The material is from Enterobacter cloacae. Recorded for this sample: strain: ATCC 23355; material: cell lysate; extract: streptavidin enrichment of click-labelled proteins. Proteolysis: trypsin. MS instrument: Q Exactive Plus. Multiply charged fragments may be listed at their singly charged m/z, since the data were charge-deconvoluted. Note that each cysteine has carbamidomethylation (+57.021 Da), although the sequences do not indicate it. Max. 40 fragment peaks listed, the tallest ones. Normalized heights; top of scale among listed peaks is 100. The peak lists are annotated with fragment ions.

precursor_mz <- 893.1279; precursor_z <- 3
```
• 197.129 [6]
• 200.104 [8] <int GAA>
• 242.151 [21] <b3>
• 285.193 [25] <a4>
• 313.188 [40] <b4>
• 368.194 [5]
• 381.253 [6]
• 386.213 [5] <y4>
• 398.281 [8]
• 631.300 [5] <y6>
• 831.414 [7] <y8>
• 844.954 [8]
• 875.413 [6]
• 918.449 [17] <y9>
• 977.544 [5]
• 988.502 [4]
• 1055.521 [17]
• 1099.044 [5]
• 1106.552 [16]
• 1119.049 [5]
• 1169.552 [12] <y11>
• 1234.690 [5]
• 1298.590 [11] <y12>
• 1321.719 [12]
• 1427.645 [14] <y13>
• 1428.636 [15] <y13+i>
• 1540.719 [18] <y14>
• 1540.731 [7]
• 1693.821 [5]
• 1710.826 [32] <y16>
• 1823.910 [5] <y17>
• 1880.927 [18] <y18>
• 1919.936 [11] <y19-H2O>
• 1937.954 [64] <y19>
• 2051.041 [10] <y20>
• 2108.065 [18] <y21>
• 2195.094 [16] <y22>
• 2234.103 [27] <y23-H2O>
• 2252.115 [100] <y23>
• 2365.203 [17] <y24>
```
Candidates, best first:
#1 IGAAIGSGIGGLGLIEENHSSLMNGGPR	99%
Modifications: none; Elemental formula: C113H189N35O38S; Calculated monoisotopic mass: 2676.3653 Da; Matched intensity: 81%; Cleavages seen: 18 of 27; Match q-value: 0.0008; Order taken from the database: I1-A3, G13-L14, N18-H19, S21-L22, M23-N24, G25-R28